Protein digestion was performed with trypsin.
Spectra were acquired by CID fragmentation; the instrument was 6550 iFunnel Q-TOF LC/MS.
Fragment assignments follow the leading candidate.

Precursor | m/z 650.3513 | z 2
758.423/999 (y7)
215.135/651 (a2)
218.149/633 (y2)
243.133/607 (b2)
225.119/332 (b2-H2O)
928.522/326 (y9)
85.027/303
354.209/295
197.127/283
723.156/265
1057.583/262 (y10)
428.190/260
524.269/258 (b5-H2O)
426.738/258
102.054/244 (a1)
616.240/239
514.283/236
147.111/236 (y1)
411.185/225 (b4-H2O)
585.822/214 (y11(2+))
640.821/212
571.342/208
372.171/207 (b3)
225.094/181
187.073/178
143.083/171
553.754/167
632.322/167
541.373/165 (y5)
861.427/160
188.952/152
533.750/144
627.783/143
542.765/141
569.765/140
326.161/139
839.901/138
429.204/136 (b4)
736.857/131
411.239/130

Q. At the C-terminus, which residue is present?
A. K, that is, lysine.

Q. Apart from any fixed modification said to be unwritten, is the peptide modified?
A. The answer is no.

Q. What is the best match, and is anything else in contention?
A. ELEGLCNPIIAK, 0.99